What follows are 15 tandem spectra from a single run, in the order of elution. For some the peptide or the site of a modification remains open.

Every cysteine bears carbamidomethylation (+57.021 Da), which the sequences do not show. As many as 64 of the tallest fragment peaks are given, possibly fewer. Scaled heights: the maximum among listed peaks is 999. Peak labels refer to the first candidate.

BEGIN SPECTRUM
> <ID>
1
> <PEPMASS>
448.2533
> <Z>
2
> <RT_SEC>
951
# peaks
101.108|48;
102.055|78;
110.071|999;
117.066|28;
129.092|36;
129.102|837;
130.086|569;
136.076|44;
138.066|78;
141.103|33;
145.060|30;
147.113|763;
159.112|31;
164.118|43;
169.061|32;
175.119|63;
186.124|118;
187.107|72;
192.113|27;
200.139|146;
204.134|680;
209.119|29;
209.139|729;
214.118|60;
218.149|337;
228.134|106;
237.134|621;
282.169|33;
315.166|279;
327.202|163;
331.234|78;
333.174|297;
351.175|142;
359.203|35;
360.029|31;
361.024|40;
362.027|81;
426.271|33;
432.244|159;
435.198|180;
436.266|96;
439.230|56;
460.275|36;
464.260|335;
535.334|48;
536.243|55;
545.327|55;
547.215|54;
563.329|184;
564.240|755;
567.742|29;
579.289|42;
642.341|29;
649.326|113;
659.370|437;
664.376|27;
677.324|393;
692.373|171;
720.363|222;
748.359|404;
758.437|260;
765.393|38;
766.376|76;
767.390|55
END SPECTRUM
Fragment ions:
mz,ion
147.113,y1 +K
204.134,y2 +G
333.174,y3 +E
432.244,y4 +V
545.327,y5 +I
659.370,y6 +N
758.437,y7 +V
237.134,b2 +HV
351.175,b3 +N
464.260,b4 +I
563.329,b5 +V
282.169,b5²⁺
692.373,b6 +E
129.102,y1-H2O
130.086,y1-NH3
186.124,y2-H2O
187.107,y2-NH3
315.166,y3-H2O
642.341,y6-NH3
209.139,a2
436.266,a4
535.334,a5
664.376,a6
200.139,internal NI-CO
214.118,internal VN
228.134,internal NI
327.202,internal VNI
426.271,internal VNIV
101.108,imm. K
102.055,imm. E
110.071,imm. H
Best match: HVNIVEGK, 0.99
Elemental formula: C39H66N12O12 | Intensity explained: 71% | Backbone bonds with an ion: 7 of 7 | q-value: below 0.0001 | Species: Marchantia polymorpha
Looks chimeric with: RYDEIAK (2+), giving y2 218.149, y3 331.234, b3 435.198, y4 460.275, b4 564.240, b5 677.324, b6 748.359

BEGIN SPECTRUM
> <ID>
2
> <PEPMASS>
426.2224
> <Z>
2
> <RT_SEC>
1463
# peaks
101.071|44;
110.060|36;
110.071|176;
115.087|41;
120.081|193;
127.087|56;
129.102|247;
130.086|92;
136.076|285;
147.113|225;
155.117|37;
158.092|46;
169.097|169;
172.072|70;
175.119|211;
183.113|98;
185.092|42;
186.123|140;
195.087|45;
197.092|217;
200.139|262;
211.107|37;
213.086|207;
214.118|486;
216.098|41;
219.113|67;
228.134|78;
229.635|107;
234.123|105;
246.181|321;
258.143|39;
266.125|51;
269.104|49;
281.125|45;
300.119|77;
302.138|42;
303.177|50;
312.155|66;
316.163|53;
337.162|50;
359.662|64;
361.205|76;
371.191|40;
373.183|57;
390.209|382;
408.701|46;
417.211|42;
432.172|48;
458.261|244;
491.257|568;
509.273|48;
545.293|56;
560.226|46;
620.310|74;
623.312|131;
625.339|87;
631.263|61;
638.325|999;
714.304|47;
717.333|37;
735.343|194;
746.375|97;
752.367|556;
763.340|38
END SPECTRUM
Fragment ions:
mz,ion
175.119,y1 +R
303.177,y2 +Q
390.209,y3 +S
491.257,y4 +T
638.325,y5 +F
752.367,y6 +N
214.118,b2 +VN
158.092,y1-NH3
373.183,y3-NH3
620.310,y5-H2O
735.343,y6-NH3
197.092,b2-NH3
186.123,a2
216.098,internal SQ
101.071,imm. Q
120.081,imm. F
Best match: VNFTSQR, 0.99
Elemental formula: C36H58N12O12 | Intensity explained: 49% | Backbone bonds with an ion: 6 of 6 | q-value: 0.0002 | Species: Marchantia polymorpha
Looks chimeric with: YMHGAATSPDVK (3+), giving y1 147.113, y2 246.181, y3 361.205, b3 432.172, y4 458.261, y5 545.293, b5 560.226, b6 631.263

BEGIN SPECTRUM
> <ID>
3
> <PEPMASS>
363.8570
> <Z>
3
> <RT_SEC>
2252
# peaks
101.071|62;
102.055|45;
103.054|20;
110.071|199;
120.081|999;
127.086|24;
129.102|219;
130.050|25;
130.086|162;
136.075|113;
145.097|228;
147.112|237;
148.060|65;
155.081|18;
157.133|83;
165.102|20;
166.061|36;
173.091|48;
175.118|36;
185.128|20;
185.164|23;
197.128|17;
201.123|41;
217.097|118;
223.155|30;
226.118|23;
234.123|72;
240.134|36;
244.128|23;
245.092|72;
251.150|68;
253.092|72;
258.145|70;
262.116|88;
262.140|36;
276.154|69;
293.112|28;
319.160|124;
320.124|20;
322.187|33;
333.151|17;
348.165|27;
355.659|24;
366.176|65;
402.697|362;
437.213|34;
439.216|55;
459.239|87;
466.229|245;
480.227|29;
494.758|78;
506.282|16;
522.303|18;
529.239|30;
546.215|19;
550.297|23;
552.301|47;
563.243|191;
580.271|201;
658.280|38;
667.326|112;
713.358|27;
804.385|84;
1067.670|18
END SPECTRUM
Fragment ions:
mz,ion
147.112,y1 +K
276.154,y2 +E
439.216,y3 +Y
552.301,y4 +L
667.326,y5 +D
804.385,y6 +H
402.697,y6²⁺
459.239,y7²⁺ +L
494.758,y8²⁺ +A
173.091,b2 +TA
129.102,y1-H2O
130.086,y1-NH3
258.145,y2-H2O
155.081,b2-H2O
145.097,a2
322.187,internal ALH
366.176,internal LHD
437.213,internal ALHD
529.239,internal HDLY
102.055,imm. E
110.071,imm. H
136.075,imm. Y
Best match: TALHDLYEK, 0.99
Elemental formula: C49H76N12O16 | Intensity explained: 43% | Backbone bonds with an ion: 8 of 8 | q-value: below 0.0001

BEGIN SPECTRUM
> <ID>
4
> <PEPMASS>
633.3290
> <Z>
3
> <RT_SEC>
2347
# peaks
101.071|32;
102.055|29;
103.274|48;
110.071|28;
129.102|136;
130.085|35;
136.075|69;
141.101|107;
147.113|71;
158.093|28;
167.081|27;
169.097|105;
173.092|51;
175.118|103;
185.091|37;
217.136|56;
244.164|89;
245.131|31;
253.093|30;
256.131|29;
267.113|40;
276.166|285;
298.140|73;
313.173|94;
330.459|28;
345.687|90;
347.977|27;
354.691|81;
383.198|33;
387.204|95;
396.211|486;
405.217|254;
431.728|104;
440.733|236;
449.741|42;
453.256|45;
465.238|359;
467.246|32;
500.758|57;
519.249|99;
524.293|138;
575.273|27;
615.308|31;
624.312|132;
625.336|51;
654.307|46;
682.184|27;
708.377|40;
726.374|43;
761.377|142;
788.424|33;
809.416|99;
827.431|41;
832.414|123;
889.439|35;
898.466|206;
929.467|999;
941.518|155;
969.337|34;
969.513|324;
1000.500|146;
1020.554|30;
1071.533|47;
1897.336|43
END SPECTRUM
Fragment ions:
mz,ion
175.118,y1 +R
276.166,y2 +T
519.249,y4 +QD
761.377,y6 +EI
832.414,y7 +A
929.467,y8 +P
465.238,y8²⁺
1000.500,y9 +A
500.758,y9²⁺
1071.533,y10 +A
453.256,b4
524.293,b5 +A
625.336,b6 +T
313.173,b6²⁺
827.431,b8 +TT
898.466,b9 +A
449.741,b9²⁺
969.513,b10 +A
158.093,y1-NH3
615.308,y5-NH3
708.377,b7-H2O
354.691,b7-H2O²⁺
809.416,b8-H2O
405.217,b8-H2O²⁺
440.733,b9-H2O²⁺
941.518,a10
141.101,internal AP-CO
169.097,internal AP
173.092,internal AT
298.140,internal PAE
654.307,internal PAEIQD
101.071,imm. Q
102.055,imm. E
Best match: RAPQATTTAAPAEIQDTR, 0.99
Elemental formula: C78H132N26O29 | Intensity explained: 70% | Backbone bonds with an ion: 11 of 17 | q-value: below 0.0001

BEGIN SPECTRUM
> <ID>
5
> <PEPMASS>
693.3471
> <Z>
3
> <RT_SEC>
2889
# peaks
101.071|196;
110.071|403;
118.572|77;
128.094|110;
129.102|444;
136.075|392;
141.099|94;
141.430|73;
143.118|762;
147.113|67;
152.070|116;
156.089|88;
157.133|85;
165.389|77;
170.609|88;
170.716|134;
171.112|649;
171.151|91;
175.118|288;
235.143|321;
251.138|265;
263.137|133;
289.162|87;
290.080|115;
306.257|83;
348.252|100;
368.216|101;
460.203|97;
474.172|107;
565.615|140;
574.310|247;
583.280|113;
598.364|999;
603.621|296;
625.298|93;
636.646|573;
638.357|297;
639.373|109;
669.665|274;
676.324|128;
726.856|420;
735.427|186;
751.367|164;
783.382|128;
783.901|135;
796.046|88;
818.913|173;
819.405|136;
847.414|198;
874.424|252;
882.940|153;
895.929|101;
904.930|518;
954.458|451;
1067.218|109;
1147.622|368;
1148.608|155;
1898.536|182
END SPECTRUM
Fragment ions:
mz,ion
175.118,y1 +R
598.364,y5
735.427,y6 +H
368.216,y6²⁺
1147.622,y10
574.310,y10²⁺
638.357,y11²⁺ +K
847.414,y14²⁺ +CEE
904.930,y15²⁺ +D
603.621,y15³⁺
954.458,y16²⁺ +V
636.646,y16³⁺
669.665,y17³⁺ +V
171.112,b2 +AV
895.929,y15-H2O²⁺
143.118,a2
290.080,internal CE
110.071,imm. H
Best match: AVVDCEEKPSEVHPNLVR, 0.90
Elemental formula: C88H144N26O30S | Intensity explained: 53% | Backbone bonds with an ion: 9 of 17 | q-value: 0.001 | Species: Marchantia polymorpha

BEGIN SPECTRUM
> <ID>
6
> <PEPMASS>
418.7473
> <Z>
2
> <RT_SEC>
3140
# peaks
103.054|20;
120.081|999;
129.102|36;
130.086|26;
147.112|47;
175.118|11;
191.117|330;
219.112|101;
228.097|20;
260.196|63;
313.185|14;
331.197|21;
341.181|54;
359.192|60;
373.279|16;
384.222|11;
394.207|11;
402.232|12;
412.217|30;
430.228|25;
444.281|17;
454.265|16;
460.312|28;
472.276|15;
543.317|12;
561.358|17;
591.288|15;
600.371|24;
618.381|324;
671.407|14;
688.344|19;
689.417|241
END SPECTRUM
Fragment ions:
mz,ion
147.112,y1 +K
260.196,y2 +I
373.279,y3 +L
460.312,y4 +S
561.358,y5 +T
618.381,y6 +G
689.417,y7 +A
219.112,b2 +FA
129.102,y1-H2O
130.086,y1-NH3
600.371,y6-H2O
671.407,y7-H2O
191.117,a2
359.192,internal GTSL
120.081,imm. F
Best match: FAGTSLIK, 0.99
Elemental formula: C39H65N9O11 | Intensity explained: 88% | Backbone bonds with an ion: 7 of 7 | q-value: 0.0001

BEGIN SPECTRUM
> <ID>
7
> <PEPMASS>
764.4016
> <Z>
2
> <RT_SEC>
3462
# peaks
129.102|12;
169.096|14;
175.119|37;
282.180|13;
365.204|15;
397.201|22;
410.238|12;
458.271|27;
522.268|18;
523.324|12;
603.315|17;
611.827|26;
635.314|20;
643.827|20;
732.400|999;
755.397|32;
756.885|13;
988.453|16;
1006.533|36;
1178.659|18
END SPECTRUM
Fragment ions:
mz,ion
175.119,y1 +R
522.268,y4 +TVM[+15.9949]
643.827,y11²⁺
410.238,b5
523.324,b6 +L
1006.533,b10
458.271,y4-CH4SO
988.453,y8-NH3
611.827,y11-CH4SO²⁺
635.314,y11-NH3²⁺
732.400,prec-CH4SO²⁺
755.397,prec-H2O²⁺
Best match: GAIPALPDRDTVM[+15.9949]R, 0.90
Elemental formula: C64H110N20O21S | Intensity explained: 91% | Backbone bonds with an ion: 5 of 13 | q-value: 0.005

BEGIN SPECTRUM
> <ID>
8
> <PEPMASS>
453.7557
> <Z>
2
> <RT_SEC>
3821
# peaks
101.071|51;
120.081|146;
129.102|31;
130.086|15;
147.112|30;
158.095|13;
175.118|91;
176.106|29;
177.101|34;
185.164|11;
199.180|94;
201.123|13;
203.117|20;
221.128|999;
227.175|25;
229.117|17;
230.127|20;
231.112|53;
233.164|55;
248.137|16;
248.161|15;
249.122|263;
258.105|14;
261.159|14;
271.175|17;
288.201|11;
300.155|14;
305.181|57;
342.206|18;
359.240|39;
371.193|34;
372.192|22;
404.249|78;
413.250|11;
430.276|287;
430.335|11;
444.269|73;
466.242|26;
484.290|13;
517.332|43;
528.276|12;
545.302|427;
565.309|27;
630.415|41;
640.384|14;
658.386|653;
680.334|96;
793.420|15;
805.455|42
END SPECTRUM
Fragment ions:
mz,ion
175.118,y1 +R
288.201,y2 +I
359.240,y3 +A
430.276,y4 +A
545.302,y5 +D
658.386,y6 +I
805.455,y7 +F
249.122,b2 +TF
271.175,y2-NH3
413.250,y4-NH3
528.276,y5-NH3
231.112,b2-H2O
221.128,a2
201.123,internal ID-CO
229.117,internal ID
233.164,internal FI-CO
261.159,internal FI
300.155,internal IDA
371.193,internal IDAA
120.081,imm. F
Best match: TFIDAAIR, 0.99
Elemental formula: C41H67N11O12 | Intensity explained: 77% | Backbone bonds with an ion: 7 of 7 | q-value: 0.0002
Looks chimeric with: QFLIVGTK (2+), giving y1 147.112, y2 248.161, y3 305.181, y4 404.249, y5 517.332, y6 630.415

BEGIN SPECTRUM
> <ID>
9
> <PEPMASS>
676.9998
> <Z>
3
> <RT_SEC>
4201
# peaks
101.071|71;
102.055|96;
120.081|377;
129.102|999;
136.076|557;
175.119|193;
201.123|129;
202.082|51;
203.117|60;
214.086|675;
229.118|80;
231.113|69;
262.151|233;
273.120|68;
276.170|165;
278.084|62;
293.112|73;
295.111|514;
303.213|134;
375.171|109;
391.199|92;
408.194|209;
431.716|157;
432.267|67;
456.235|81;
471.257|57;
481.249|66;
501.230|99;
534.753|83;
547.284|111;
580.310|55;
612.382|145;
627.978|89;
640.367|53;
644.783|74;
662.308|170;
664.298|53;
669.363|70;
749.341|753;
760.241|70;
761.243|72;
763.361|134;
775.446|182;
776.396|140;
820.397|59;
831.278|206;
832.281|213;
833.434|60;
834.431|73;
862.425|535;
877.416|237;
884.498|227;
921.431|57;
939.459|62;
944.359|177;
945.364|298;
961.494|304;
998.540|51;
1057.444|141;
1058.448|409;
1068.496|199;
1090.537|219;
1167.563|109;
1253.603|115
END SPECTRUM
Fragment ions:
mz,ion
175.119,y1 +R
303.213,y2 +K
547.284,y4 +DE
662.308,y5 +D
749.341,y6 +S
375.171,y6²⁺
862.425,y7 +L
431.716,y7²⁺
961.494,y8 +V
481.249,y8²⁺
1090.537,y9 +E
1253.603,y10 +Y
763.361,y13²⁺ +SNA
877.416,y15²⁺ +DI
627.978,y16³⁺ +K
276.170,b2 +FK
391.199,b3 +D
776.396,b7
939.459,b8 +Y
1068.496,b9 +E
534.753,b9²⁺
1167.563,b10 +V
201.123,internal IS
202.082,internal SN
229.118,internal DI
273.120,internal SNA
293.112,internal YE
102.055,imm. E
120.081,imm. F
136.076,imm. Y
Best match: FKDISNAYEVLSDDEKR, 0.99
Elemental formula: C88H137N23O32 | Intensity explained: 49% | Backbone bonds with an ion: 13 of 16 | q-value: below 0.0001

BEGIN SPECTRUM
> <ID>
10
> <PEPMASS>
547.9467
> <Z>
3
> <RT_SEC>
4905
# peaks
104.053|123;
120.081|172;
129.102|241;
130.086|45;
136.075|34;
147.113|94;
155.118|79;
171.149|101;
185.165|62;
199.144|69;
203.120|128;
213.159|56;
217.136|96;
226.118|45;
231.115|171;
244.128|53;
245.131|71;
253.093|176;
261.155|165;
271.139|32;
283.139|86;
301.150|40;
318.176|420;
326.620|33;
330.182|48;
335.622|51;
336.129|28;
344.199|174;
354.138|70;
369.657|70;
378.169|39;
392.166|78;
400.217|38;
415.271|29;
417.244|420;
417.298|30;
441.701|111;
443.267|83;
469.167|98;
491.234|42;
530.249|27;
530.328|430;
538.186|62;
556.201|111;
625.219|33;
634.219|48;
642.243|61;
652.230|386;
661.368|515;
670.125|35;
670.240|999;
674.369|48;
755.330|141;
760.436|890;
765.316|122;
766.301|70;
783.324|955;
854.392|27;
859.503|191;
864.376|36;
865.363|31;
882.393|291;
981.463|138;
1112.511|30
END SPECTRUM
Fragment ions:
mz,ion
147.113,y1 +K
261.155,y2 +N
318.176,y3 +G
417.244,y4 +V
530.328,y5 +L
661.368,y6 +M
760.436,y7 +V
859.503,y8 +V
253.093,b2 +DH
354.138,b3 +T
469.167,b4 +D
556.201,b5 +S
670.240,b6 +N
335.622,b6²⁺
783.324,b7 +I
392.166,b7²⁺
882.393,b8 +V
441.701,b8²⁺
981.463,b9 +V
491.234,b9²⁺
1112.511,b10 +M
129.102,y1-H2O
130.086,y1-NH3
244.128,y2-NH3
301.150,y3-NH3
400.217,y4-NH3
336.129,b3-H2O
538.186,b5-H2O
652.230,b6-H2O
326.620,b6-H2O²⁺
765.316,b7-H2O
766.301,b7-NH3
864.376,b8-H2O
865.363,b8-NH3
642.243,a6
755.330,a7
854.392,a8
171.149,internal VV-CO
185.165,internal IV-CO
199.144,internal VV
203.120,internal VM-CO
213.159,internal IV
217.136,internal ML-CO
231.115,internal VM
245.131,internal ML
271.139,internal VGN
330.182,internal VVM
344.199,internal VML
443.267,internal IVVM
104.053,imm. M
Best match: DHTDSNIVVMLVGNK, 0.99
Elemental formula: C69H116N20O24S | Intensity explained: 92% | Backbone bonds with an ion: 13 of 14 | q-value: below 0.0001

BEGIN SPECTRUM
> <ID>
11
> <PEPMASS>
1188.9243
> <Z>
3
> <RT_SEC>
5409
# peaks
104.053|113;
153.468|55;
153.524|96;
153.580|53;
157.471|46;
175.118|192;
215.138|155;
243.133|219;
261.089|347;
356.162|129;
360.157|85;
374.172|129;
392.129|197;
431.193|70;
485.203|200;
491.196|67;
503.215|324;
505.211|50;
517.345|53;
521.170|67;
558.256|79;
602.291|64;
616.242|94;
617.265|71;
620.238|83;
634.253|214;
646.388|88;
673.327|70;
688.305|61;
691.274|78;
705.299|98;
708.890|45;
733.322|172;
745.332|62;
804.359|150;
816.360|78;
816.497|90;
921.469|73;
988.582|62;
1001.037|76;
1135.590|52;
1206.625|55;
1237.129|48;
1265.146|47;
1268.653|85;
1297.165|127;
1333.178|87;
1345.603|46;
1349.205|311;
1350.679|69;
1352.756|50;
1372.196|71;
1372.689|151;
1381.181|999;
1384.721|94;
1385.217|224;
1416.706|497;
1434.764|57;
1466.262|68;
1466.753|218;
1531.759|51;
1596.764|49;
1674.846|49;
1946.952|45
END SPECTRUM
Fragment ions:
mz,ion
175.118,y1 +R
517.345,y4 +TLK
646.388,y5 +E
816.497,y7 +GI
988.582,y9 +TA
708.890,y13²⁺
1268.653,y24²⁺
1297.165,y25²⁺ +G
1381.181,y27²⁺ +PA
1416.706,y28²⁺ +A
1466.262,y29²⁺ +V
1531.759,y30²⁺ +M
243.133,b2 +EI
374.172,b3 +M
503.215,b4 +E
634.253,b5 +M
733.322,b6 +V
804.359,b7 +A
1349.205,y27-CH4SO²⁺
1372.196,y27-H2O²⁺
1372.689,y27-NH3²⁺
1384.721,y28-CH4SO²⁺
356.162,b3-H2O
485.203,b4-H2O
616.242,b5-H2O
215.138,a2
261.089,internal ME
360.157,internal EMV
392.129,internal MEM
431.193,internal EMVA
491.196,internal MEMV
505.211,internal IMEM
104.053,imm. M
1385.217,y28-CH4SO²⁺ isotope
1466.753,y29²⁺ isotope
Best match: EIMEMVAPAGPMYQAGTLSGNPLAM[+15.9949]TAGIETLKR, 0.80 or EIMEMVAPAGPM[+15.9949]YQAGTLSGNPLAMTAGIETLKR, 0.10
Positional isomers that this scan does not fully resolve.
Species: Marchantia polymorpha

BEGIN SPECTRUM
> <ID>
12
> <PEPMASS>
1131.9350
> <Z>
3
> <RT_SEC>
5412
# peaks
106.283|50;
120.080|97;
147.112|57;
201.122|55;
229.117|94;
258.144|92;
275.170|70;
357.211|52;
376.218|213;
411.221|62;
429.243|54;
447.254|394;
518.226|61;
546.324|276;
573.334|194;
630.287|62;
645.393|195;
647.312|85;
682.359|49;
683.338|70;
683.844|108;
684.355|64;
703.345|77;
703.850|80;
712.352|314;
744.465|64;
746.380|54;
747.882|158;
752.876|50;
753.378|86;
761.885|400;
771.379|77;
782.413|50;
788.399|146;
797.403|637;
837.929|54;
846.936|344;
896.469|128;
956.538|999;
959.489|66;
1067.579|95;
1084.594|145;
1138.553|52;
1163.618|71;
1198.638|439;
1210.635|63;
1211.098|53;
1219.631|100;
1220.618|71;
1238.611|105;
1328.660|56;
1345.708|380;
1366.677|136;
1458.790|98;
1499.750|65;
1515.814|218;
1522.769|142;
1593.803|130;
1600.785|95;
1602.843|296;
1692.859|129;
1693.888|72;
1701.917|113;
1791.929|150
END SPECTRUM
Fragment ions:
mz,ion
147.112,y1 +K
275.170,y2 +Q
376.218,y3 +T
447.254,y4 +A
546.324,y5 +V
645.393,y6 +V
744.465,y7 +V
956.538,y9 +PD
1084.594,y10 +Q
1198.638,y11 +N
1345.708,y12 +F
1458.790,y13 +L
1515.814,y14 +G
1602.843,y15 +S
1701.917,y16 +V
229.117,b2 +EV
518.226,b5 +MAS
771.379,b7 +PR
1238.611,b11
1366.677,b12 +Q
683.844,b12²⁺
712.352,b13²⁺ +G
1522.769,b14 +V
761.885,b14²⁺
1593.803,b15 +A
797.403,b15²⁺
1692.859,b16 +V
846.936,b16²⁺
1791.929,b17 +V
896.469,b17²⁺
1219.631,b23²⁺
258.144,y2-NH3
429.243,y4-H2O
1067.579,y10-NH3
1220.618,b11-H2O
703.345,b13-H2O²⁺
752.876,b14-H2O²⁺
788.399,b15-H2O²⁺
837.929,b16-H2O²⁺
959.489,b19-H2O²⁺
1211.098,b23-NH3²⁺
201.122,a2
357.211,internal AVVS
411.221,internal PDVV
120.080,imm. F
703.850,b13-H2O²⁺ isotope
753.378,b14-H2O²⁺ isotope
Best match: EVMASPRPEQLQGVAVVSGLFNQPDVVVATQK, 0.99
Elemental formula: C149H245N41O47S | Intensity explained: 86% | Backbone bonds with an ion: 23 of 31 | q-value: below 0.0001

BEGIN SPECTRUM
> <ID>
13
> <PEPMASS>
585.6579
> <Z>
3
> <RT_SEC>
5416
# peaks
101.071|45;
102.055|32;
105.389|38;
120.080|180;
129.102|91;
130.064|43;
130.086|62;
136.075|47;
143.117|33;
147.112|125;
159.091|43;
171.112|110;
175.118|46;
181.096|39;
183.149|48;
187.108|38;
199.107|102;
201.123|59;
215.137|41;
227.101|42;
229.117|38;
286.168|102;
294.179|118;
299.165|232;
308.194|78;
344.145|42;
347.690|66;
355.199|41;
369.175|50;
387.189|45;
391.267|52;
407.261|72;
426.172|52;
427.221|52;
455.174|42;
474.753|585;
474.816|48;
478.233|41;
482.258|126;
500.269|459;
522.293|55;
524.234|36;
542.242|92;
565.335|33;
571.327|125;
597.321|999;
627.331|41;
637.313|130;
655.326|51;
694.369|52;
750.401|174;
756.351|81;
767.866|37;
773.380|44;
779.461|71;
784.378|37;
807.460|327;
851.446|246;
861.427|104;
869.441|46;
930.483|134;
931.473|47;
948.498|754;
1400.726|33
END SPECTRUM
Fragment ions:
mz,ion
147.112,y1 +K
294.179,y2 +F
407.261,y3 +L
522.293,y4 +D
637.313,y5 +D
750.401,y6 +L
851.446,y7 +T
948.498,y8 +P
474.753,y8²⁺
500.269,b4
597.321,b5 +P
299.165,b5²⁺
694.369,b6 +P
347.690,b6²⁺
807.460,b7 +I
129.102,y1-H2O
130.086,y1-NH3
930.483,y8-H2O
931.473,y8-NH3
482.258,b4-H2O
779.461,a7
171.112,internal PT-CO
181.096,internal PT-H2O
199.107,internal PT
201.123,internal LD-CO
215.137,internal TL
227.101,internal EP
229.117,internal LD
308.194,internal PPI
344.145,internal LDD
542.242,internal PTLDD
655.326,internal PTLDDL
102.055,imm. E
120.080,imm. F
Best match: KELEPPIPTLDDLFK, 0.98
Elemental formula: C82H131N17O25 | Intensity explained: 79% | Backbone bonds with an ion: 11 of 14 | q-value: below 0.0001 | Species: Marchantia polymorpha

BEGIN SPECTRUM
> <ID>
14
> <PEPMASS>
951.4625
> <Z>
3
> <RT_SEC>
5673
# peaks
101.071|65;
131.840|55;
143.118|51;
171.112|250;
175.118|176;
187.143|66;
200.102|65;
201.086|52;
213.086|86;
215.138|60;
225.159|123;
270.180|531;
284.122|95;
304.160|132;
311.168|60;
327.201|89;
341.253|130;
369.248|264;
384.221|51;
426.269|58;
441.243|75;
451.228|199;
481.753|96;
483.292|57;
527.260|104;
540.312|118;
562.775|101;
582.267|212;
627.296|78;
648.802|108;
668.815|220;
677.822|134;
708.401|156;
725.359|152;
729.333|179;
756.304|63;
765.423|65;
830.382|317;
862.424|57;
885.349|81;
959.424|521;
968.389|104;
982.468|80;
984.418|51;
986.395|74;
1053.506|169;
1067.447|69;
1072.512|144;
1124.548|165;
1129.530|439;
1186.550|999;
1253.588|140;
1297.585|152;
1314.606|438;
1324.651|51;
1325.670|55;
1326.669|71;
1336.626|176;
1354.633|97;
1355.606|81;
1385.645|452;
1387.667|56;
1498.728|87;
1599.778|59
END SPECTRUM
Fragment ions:
mz,ion
175.118,y1 +R
304.160,y2 +E
451.228,y3 +F
582.267,y4 +M
729.333,y5 +F
830.382,y6 +T
959.424,y7 +E
1072.512,y8 +I
1129.530,y9 +G
1186.550,y10 +G
1314.606,y11 +Q
1385.645,y12 +A
1498.728,y13 +L
1599.778,y14 +T
171.112,b2 +VA
270.180,b3 +V
369.248,b4 +V
426.269,b5 +G
483.292,b6 +G
540.312,b7 +G
708.401,b9 +PA
765.423,b10 +G
982.468,b12 +GC
1053.506,b13 +A
1124.548,b14 +A
1253.588,b15 +E
1354.633,b16 +T
1297.585,y11-NH3
648.802,y11-H2O²⁺
1336.626,b16-H2O
143.118,a2
341.253,a4
187.143,internal TL-CO
200.102,internal AQ
201.086,internal AE
215.138,internal TL
327.201,internal AVVG
101.071,imm. Q
Best match: VAVVGGGPAGGCAAETLAQGGIETFMFER, 0.99
Elemental formula: C123H194N34O40S2 | Intensity explained: 77% | Backbone bonds with an ion: 25 of 28 | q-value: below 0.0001

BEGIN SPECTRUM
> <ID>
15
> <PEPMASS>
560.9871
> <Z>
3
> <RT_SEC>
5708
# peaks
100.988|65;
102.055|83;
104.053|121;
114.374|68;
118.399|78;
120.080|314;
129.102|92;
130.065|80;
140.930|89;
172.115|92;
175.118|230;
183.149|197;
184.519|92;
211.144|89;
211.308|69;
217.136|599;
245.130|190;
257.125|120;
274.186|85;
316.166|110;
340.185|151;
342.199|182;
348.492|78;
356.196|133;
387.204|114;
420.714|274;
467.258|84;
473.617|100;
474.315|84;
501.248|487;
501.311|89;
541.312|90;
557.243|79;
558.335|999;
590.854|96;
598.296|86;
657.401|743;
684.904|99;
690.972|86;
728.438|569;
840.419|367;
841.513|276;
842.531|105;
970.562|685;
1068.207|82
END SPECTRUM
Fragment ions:
mz,ion
175.118,y1 +R
274.186,y2 +V
501.311,y4 +NI
558.335,y5 +G
657.401,y6 +V
728.438,y7 +A
841.513,y8 +L
970.562,y9 +E
590.854,y11²⁺ +PI
245.130,b2 +MI
316.166,b3 +A
387.204,b4 +A
501.248,b5 +N
598.296,b6 +P
840.419,b8 +IE
541.312,y5-NH3
217.136,a2
183.149,internal PI-CO
211.144,internal PI
257.125,internal AAN
340.185,internal PIE
102.055,imm. E
104.053,imm. M
Best match: MIAANPIELAVGNIVR, 0.99
Elemental formula: C74H129N21O21S | Intensity explained: 73% | Backbone bonds with an ion: 13 of 15 | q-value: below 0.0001

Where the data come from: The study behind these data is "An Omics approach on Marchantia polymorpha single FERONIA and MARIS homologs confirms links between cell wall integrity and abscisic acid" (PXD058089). Sample origin: Marchantia polymorpha. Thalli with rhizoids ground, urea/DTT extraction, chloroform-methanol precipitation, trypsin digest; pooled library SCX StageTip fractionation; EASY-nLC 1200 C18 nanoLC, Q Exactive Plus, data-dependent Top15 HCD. Sample conditions: run type: fraction series; material: thallus with rhizoids; pooled conditions: Tak-1, Tak-2, Mpfer-1, Mpmri-1; extract: strong cation exchange fractionation; fraction: SCX fraction 8. Proteins were subjected to digestion with trypsin. Measured on Q Exactive Plus (HCD).